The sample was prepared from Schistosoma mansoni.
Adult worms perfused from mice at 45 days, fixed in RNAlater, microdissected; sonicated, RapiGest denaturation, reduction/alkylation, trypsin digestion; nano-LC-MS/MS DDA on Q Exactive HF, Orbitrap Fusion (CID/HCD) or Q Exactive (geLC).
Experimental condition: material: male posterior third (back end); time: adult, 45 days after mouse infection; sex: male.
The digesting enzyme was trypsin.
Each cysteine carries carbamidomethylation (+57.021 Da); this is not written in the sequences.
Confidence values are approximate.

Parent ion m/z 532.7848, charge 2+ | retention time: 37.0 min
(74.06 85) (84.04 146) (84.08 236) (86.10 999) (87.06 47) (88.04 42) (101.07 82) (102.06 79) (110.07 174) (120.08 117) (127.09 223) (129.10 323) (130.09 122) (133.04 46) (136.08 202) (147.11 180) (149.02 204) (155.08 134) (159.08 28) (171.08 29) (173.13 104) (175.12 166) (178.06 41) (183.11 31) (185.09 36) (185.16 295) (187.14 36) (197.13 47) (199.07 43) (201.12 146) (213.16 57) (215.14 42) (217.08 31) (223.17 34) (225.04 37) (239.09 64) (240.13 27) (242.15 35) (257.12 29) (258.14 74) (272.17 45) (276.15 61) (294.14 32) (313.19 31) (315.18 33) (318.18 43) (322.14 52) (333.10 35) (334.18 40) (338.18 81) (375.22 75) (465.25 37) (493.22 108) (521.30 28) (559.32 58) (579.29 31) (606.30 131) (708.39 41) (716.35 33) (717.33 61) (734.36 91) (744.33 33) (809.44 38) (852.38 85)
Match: GPTTGYIVEK
Confidence in the match: high, 99%
PTMs: none
Calculated monoisotopic mass: 1063.5550 Da
Explained intensity: 50%
Bond coverage: 6 of 9
Measured neutral mass: 1063.555 Da
Stretches of unproven order: G1-P2, G5-I7
Ion assignments: y1 at 147.11 | y2 at 276.15 | y3 at 375.22 | y6 at 708.39 | y7 at 809.44 | b2 at 155.08 | y1-18 at 129.10 | y1-17 at 130.09 | y2-18 at 258.14 | a2 at 127.09 | internal-TGY at 322.14 | internal-GYI at 334.18 | T immonium at 74.06 | E-18 immonium at 84.04 | K-17 immonium at 84.08 | L/I immonium at 86.10 | E immonium at 102.06 | Y immonium at 136.08
Another precursor seems to contribute: LVGTDNFGNK [z=2] - b2 at 213.16 | y3 at 318.18 | y4 at 465.25 | y5 at 579.29 | y8 at 852.38